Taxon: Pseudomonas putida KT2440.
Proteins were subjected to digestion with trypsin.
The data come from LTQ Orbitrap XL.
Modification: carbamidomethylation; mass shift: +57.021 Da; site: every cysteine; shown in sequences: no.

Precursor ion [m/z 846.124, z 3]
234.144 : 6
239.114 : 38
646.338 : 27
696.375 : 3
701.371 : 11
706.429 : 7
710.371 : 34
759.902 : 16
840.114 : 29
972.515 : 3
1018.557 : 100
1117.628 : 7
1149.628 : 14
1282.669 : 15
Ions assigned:
mz,ion
234.144,y2
239.114,b2
646.338,y6
701.371,b12-H2O++
706.429,b6
710.371,b12++
759.902,b13++
840.114,precursor-H2O+++
972.515,y17++
1018.557,y9
1117.628,y10
1149.628,y20++
1282.669,b11
Possible sequences:
1. HTLQLILGDQYHVPFKPSVESK (0.90)
Explained intensity: 99%
Bond coverage: 8 of 21
Species: Pseudomonas putida
Measured neutral mass: 2535.350 Da